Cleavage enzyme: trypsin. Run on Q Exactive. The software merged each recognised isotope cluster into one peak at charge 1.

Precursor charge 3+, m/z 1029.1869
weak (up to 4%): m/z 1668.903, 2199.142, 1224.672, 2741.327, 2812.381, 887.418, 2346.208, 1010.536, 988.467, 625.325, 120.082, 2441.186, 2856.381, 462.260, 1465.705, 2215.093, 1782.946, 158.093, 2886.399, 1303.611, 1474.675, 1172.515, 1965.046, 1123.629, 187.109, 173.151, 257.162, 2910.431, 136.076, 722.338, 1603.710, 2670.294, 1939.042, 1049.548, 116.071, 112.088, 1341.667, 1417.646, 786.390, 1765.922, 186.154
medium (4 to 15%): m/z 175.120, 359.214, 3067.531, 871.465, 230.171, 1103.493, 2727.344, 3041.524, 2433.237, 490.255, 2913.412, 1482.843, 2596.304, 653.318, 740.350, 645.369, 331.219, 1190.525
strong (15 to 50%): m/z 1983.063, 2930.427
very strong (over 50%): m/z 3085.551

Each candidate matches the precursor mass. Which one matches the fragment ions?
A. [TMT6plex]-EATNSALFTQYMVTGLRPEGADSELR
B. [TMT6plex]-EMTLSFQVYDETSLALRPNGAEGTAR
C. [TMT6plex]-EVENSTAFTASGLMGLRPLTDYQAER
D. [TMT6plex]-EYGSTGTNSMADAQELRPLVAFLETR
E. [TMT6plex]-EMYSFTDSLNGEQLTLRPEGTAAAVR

[TMT6plex]-EMYSFTDSLNGEQLTLRPEGTAAAVR, option E.

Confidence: 0.99
Ions assigned:
175.120,y1
645.369,y7
871.465,y9
1482.843,y14
1668.903,y16
1782.946,y17
1983.063,y19
1049.548,y20++
2199.142,y21
2346.208,y22
2433.237,y23
2596.304,y24
2727.344,y25
359.214,b1
490.255,b2
653.318,b3
740.350,b4
887.418,b5
988.467,b6
1103.493,b7
1190.525,b8
1303.611,b9
1417.646,b10
1474.675,b11
1603.710,b12
2215.093,b17
2441.186,b19
2670.294,b22
2741.327,b23
2812.381,b24
158.093,y1-NH3
257.162,y2-NH3
1010.536,y10-NH3
1123.629,y11-NH3
1224.672,y12-NH3
1765.922,y17-NH3
1965.046,y19-H2O
722.338,b4-H2O
1172.515,b8-H2O
331.219,a1
462.260,a2
625.325,a3
3085.551,precursor
112.088,immonium R-NH3
120.082,immonium F
136.076,immonium Y
230.171,intact tag